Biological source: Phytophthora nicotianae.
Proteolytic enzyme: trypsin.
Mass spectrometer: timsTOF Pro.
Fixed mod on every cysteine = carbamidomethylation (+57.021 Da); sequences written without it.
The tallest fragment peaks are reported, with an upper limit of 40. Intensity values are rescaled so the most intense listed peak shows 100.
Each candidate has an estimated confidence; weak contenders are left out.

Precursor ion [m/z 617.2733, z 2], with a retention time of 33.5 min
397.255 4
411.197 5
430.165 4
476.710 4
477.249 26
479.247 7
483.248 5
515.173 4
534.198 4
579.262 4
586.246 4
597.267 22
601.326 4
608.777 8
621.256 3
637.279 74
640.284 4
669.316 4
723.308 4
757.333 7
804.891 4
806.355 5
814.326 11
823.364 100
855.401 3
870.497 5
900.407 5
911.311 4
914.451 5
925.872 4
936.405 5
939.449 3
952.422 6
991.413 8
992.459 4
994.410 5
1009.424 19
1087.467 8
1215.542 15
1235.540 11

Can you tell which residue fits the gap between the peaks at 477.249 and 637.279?
That is a gap of 160.030, so it matches cysteine (C) with carbamidomethylation (residue mass 160.031).

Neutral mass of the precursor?
1232.532 Da, calculated as (m/z − 1.00728) × 2.

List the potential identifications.
(pyro)-QLGEWCGLCK
Match probability: 99%

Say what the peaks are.
y4+	477.249
y5+	637.279
y6+	823.364
y7++	476.710
y8+	1009.424
b5+	597.267
b7+	814.326
y8-H2O+	991.413
b5-H2O+	579.262

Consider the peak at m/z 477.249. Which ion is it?
The peak at m/z 477.249 belongs to y4+, i.e. the last 4 residues (GLCK), charge 1+.

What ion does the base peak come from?
m/z 823.364 is due to y6+, that is, the last 6 residues (WCGLCK), charge 1+.